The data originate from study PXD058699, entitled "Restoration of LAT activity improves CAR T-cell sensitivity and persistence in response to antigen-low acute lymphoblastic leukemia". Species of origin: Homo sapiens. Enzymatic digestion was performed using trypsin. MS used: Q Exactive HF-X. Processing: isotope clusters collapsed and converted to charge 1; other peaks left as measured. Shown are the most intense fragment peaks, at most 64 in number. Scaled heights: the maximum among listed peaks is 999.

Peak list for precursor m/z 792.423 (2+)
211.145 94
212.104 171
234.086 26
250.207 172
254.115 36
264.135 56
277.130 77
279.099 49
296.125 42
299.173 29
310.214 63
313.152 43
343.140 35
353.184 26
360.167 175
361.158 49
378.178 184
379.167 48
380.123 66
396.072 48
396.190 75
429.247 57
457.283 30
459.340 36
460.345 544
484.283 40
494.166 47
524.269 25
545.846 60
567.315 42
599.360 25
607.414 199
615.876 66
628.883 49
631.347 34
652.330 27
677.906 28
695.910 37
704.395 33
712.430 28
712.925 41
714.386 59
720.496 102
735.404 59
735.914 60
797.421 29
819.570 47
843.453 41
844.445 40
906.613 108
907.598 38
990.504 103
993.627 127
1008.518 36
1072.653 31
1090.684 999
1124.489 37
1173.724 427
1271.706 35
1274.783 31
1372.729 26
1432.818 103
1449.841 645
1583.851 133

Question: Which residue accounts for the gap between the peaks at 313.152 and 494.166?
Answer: The interval measures 181.014 and matches threonine (T) with phosphorylation, residue mass 181.014.

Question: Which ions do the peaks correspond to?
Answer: 250.21 (y2+) | 460.35 (y4+) | 607.41 (y5+) | 720.50 (y6+) | 819.57 (y7+) | 993.63 (y9+) | 1090.68 (y10+) | 545.85 (y10++) | 1271.71 (y11+) | 735.40 (y13++) | 212.10 (b2+) | 313.15 (b3+) | 494.17 (b4+) | 1173.72 (y11-H3PO4+) | 296.13 (b3-NH3+) | 396.19 (b4-H3PO4+) | 1583.85 (precursor+) | 211.15 (internal PL) | 310.21 (internal PLV) | 380.12 (internal PTT(+79.97)) | 457.28 (internal VIFP) | 631.35 (internal PSSVIF)

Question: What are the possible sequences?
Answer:
- NPTT(+79.97)PSSVIFPLVK(+4.03)	99%

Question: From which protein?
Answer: Mis18-binding protein 1 (MIS18BP1, Q6P0N0), residues 1021 to 1034.

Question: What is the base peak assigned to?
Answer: At m/z 1090.684: y10+, corresponding to the last 10 residues (PSSVIFPLVK), charge 1+.

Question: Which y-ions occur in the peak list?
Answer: y2, y4, y5, y6, y7, y9, y10, y11 and y13.

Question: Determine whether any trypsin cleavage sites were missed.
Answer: Zero.